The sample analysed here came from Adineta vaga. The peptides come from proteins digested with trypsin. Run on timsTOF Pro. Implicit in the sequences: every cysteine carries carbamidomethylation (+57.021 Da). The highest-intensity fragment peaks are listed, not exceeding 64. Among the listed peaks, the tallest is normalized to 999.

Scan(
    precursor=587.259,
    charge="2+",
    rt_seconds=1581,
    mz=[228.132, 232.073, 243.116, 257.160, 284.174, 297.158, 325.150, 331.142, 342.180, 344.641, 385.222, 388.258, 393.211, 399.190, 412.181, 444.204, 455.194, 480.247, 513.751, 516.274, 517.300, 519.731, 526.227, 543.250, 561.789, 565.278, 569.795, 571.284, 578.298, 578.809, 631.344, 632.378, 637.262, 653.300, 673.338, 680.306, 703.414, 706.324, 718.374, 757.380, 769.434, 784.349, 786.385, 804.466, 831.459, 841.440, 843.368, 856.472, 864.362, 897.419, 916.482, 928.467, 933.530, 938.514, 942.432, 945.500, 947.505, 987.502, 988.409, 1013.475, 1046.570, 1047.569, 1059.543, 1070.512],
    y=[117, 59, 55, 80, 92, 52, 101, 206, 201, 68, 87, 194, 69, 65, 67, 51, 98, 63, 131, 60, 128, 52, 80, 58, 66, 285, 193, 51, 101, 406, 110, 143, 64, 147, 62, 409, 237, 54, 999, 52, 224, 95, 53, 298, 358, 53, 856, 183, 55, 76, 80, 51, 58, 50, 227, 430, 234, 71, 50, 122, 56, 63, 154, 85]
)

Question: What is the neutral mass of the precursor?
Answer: Mass (neutral) 1172.503 Da, computed as (m/z − 1.00728) × 2.

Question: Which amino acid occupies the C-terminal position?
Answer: It is arginine (R).

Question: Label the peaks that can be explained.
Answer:
- y5, 565.28
- y6 +D, 680.31
- y7 +Y, 843.37
- y8 +V, 942.43
- y9 +A, 1013.48
- b2 +CA, 232.07
- b3 +V, 331.14

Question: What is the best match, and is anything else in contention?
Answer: CAVYDSMATR
Confidence: very high, 99%

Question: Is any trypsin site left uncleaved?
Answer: None present.

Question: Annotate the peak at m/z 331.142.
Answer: Assignment for m/z 331.142: b3, i.e. the first 3 residues (CAV), charge 1+.

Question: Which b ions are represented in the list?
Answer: b2 and b3.

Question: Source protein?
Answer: Uncharacterized protein (EDS130_LOCUS28864, A0A815BD44, Adineta ricciae), residues 117 to 126; the same sequence is also encoded elsewhere (other genes: 3).